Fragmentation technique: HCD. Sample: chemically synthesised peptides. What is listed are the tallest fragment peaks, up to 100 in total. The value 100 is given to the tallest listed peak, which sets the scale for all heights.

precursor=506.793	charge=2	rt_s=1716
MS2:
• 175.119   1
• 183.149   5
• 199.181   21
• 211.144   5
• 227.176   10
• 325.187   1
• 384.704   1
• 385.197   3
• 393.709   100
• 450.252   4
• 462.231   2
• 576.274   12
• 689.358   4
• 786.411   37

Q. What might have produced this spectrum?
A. ILPLNSAER [99%]

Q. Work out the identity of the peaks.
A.
y1: 175.119
internal LP-CO: 183.149
a2: 199.181
internal LP: 211.144
b2: 227.176
internal PLN: 325.187
y7-H2O++: 384.704
y7-NH3++: 385.197
y7++: 393.709
y8++: 450.252
y4: 462.231
y5: 576.274
y6: 689.358
y7: 786.411

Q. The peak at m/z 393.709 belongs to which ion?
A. m/z 393.709 is labelled y7++, which refers to the last 7 residues (PLNSAER), charge 2+.

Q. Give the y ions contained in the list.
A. y1, y4, y5, y6, y7 and y8.